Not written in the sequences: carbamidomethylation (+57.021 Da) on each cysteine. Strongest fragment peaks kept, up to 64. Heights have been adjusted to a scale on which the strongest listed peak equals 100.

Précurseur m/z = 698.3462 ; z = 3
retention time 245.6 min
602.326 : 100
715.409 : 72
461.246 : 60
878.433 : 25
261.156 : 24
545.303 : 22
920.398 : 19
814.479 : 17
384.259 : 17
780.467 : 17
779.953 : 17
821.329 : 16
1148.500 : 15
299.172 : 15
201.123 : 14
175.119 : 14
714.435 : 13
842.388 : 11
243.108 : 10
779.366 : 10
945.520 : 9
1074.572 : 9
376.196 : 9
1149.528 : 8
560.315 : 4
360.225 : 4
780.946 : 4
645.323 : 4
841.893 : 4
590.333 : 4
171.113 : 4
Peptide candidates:
1) VTDAATM[Oxidation]DVVEMVLGGQVNK (0.80)
2) VTDSATMDVVEMVLGGQVNK (0.10)
More than one peptide fits the precursor and some of the fragments.
Peak labels under the best match:
| m/z | ion |
|---|---|
| 261.156 | y2 |
| 360.225 | y3 |
| 545.303 | y5 |
| 602.326 | y6 |
| 715.409 | y7 |
| 814.479 | y8 |
| 945.520 | y9 |
| 1074.572 | y10 |
| 201.123 | b2 |
| 821.329 | b8 |
| 920.398 | b9 |
| 1148.500 | b11 |
| 171.113 | int. LG |
| 243.108 | int. GGQ |

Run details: The analysed material came from Pseudomonas putida KT2440. The sample: strain: PaW85 (KT2440 isogenic); material: whole cells; genotype: truA deletion; medium: M9 glucose + casamino acids; time: mid-log phase. The sample was digested using trypsin. Acquisition instrument: LTQ Orbitrap XL.